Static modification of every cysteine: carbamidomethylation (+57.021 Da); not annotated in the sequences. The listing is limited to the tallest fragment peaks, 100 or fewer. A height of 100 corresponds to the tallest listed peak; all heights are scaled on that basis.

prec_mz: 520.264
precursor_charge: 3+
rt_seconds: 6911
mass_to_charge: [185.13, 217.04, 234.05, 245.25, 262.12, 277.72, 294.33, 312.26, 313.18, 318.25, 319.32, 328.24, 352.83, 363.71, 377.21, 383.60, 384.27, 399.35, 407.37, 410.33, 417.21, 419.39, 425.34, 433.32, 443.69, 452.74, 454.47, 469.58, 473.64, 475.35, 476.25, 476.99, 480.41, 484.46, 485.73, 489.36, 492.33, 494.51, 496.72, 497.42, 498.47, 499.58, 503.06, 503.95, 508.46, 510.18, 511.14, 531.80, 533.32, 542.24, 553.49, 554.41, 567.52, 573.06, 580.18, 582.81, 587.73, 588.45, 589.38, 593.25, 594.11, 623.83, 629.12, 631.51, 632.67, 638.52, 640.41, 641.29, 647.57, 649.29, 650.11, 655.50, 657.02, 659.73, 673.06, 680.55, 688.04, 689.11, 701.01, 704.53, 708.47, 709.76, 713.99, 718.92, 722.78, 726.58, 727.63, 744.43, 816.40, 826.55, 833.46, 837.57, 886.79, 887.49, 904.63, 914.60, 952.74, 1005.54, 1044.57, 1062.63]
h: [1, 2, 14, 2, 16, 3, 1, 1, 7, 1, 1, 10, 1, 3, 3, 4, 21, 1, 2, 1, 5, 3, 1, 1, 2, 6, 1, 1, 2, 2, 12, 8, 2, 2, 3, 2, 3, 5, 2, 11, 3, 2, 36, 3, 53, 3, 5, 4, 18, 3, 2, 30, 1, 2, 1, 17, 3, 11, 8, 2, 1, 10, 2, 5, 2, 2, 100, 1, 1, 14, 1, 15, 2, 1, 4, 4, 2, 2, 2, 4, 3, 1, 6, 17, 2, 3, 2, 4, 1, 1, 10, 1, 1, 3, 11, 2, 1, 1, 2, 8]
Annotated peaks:
  640.41 y12-H2O^2
  503.06 b9^2
  554.41 y5
  384.27 y3
  533.32 y10-H2O^2
  582.81 y11-H2O^2
  262.12 b2
  655.50 y6
  649.29 y12^2
  476.25 b4
  904.63 b8
  588.45 b11^2
  497.42 y4
  328.24 y6^2
  623.83 b12^2
  833.46 b7
  1062.63 b10
  313.18 y2
  452.74 b8^2
  704.53 b6
  531.80 b10^2
  726.58 y7
  498.47 y4 iso1
  277.72 y5^2
  377.21 b3
  363.71 y7^2
  708.47 y7-H2O
  887.49 b8-NH3
  485.73 y9^2
  245.25 b2-NH3
  480.41 y4-NH3
  688.04 b13^2
  1044.57 b10-H2O
Candidate peptides:
- NFDVLDEATGLAQR[Label:13C(6)15N(4)], very strong, 99%
Modifications: a heavy SILAC label on R14; Theoretical neutral mass: 1557.7663 Da; Bond coverage: 12 of 13; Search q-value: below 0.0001; Source protein: Alkyl hydroperoxide reductase C (ahpC, P0A0B5); Position in protein: 109-122; Neutral mass: 1557.770 Da; Order not shown by the fragments: N1-F2

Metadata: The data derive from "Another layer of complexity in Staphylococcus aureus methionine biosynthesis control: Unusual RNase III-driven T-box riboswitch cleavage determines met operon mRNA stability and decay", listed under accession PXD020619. The sample is from Staphylococcus aureus subsp. aureus str. Newman. Proteins were cut into peptides with trypsin. Peptides were fragmented with CID. Low-resolution MS/MS; allow 0.5 m/z on fragment masses.